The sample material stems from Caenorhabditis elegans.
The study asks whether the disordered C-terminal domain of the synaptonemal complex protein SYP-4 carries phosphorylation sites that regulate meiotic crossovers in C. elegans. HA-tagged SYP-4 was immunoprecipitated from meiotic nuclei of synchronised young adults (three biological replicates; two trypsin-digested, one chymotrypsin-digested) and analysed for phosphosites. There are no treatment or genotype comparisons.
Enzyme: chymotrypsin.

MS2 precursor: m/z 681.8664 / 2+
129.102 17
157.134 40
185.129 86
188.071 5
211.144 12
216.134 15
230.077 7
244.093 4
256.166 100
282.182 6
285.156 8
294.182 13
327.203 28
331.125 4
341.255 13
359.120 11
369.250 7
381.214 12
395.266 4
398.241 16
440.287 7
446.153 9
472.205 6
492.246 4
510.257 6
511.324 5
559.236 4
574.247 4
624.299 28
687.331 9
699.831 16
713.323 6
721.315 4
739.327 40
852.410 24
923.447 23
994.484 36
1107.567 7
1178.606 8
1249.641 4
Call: IAAIAALN[Deamidated]NESKF
Assignment confidence: highly likely
Modified residues: deamidation on N8
Elemental formula: C61H99N15O20
Monoisotopic mass: 1361.7191 Da
From protein: Probable citrate synthase, mitochondrial (cts-1, P34575)
Protein positions: 171-183
Taxon: Caenorhabditis elegans
Order taken from the database: K12-F13
Fragment matches:
m/z 294.182: y2
m/z 381.214: y3
m/z 510.257: y4
m/z 624.299: y5
m/z 739.327: y6
m/z 852.410: y7
m/z 923.447: y8
m/z 994.484: y9
m/z 1107.567: y10
m/z 1178.606: y11
m/z 1249.641: y12
m/z 185.129: b2
m/z 256.166: b3
m/z 369.250: b4
m/z 440.287: b5
m/z 511.324: b6
m/z 492.246: y4-H2O
m/z 721.315: y6-H2O
m/z 157.134: a2
m/z 341.255: a4
m/z 216.134: internal SK
m/z 230.077: internal N[Deamidated]N
m/z 244.093: internal NE
m/z 327.203: internal AAIA
m/z 331.125: internal NES
m/z 359.120: internal N[Deamidated]NE
m/z 446.153: internal N[Deamidated]NES
m/z 472.205: internal LN[Deamidated]NE